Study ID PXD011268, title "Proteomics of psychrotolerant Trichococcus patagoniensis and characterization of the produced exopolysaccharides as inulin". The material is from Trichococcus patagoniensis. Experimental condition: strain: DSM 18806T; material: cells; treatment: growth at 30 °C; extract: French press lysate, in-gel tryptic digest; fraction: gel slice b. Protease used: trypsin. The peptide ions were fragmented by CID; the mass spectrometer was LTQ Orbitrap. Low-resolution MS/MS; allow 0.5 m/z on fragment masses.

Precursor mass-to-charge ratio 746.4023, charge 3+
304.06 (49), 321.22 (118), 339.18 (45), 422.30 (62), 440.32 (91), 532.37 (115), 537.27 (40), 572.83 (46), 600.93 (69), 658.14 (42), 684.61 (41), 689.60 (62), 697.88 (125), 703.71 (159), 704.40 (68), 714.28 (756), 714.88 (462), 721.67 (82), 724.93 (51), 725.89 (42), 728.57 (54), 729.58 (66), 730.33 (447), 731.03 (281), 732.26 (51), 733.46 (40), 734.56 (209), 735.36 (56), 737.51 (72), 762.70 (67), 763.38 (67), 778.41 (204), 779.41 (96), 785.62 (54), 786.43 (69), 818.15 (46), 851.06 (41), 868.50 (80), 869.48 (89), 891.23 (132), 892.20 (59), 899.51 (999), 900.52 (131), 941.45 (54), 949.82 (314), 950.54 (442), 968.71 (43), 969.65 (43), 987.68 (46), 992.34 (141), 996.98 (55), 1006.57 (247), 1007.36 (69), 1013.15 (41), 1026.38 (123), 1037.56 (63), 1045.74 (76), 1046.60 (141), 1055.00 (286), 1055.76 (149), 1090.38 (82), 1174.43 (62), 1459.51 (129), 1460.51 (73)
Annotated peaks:
- b3-H2O, 321.22
- b3, 339.18
- b4-H2O, 422.30
- b4, 440.32
- y9^2+, 532.37
- b5, 537.27
- b19^3+ or y19-H2O^3+, 697.88
- y19^3+, 703.71
- y13-H2O^2+ or y13-NH3^2+, 721.67
- y13^2+, 730.33
- y6, 734.56
- b7, 778.41
- b7 13C, 779.41
- y15^2+, 851.06
- y16^2+, 899.51
- y17^2+, 949.82
- b18-H2O^2+, 987.68
- y18^2+, 1006.57
- y19^2+, 1055.00
- b11, 1174.43
- y13, 1459.51
- y13 13C, 1460.51
Rank 1: KPITPLQPPSDEEAFRGQVK (confidence 0.99)
Mods: none; Molecular formula: C100H161N27O31; Calculated mass: 2236.1852 Da; Error: -0.0 ppm; Backbone bonds with an ion: 8 of 19; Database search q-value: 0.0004; From protein: DEAD-box ATP-dependent RNA helicase CshA (cshA, A0A2T5IF61); Measured neutral mass: 2236.185 Da; Order not shown by the fragments: L6-Q7, P8-D11, E12-A14, F15-K20